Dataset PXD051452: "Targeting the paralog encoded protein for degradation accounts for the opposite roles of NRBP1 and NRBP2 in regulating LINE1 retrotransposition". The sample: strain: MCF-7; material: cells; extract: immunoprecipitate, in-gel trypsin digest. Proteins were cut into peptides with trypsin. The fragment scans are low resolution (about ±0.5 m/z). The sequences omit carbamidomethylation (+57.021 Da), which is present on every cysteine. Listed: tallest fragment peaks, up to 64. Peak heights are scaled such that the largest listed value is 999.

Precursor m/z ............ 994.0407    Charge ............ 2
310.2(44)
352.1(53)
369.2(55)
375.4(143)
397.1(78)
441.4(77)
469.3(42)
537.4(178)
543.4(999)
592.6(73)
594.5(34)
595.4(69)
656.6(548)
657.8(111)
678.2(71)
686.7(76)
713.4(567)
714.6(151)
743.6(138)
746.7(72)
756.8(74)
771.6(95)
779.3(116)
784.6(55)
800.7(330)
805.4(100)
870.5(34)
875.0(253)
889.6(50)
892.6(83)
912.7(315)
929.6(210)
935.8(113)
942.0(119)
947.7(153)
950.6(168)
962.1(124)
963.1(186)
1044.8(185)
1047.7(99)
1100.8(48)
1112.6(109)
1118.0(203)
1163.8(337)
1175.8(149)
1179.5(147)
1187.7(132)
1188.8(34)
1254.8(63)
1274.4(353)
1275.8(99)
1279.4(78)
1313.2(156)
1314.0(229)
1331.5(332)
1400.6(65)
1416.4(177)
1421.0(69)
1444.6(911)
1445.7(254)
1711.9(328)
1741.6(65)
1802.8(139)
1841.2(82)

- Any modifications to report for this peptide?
  No.

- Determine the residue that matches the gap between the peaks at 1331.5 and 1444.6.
  Gap 113.1: leucine or isoleucine (L/I), residue mass 113.1.

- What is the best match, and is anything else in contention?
  ALDSDAVVVAVFSGLPAVEK, very high

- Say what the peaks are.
  y3 = 375.4, y5 = 543.4, y6 = 656.6, y7 = 713.4, y8 = 800.7, y9 = 947.7, y11 = 1118.0, y18 = 1802.8, b8 = 771.6, b9 = 870.5, b12 = 1187.7, b14 = 1331.5, b15 = 1444.6, b18 = 1711.9, b19 = 1841.2, y9-H2O = 929.6, y11-NH3 = 1100.8, b4-H2O = 369.2, y15++ or a8 = 743.6, b12 13C = 1188.8, b15 13C = 1445.7

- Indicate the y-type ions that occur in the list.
  y3, y5, y6, y7, y8, y9, y11 and y18.

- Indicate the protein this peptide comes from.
  E3 ubiquitin-protein ligase TRIM37 (TRIM37, O94972), residues 832 to 851.

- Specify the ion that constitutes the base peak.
  It is y5 at m/z 543.4: the last 5 residues (PAVEK), charge 1+.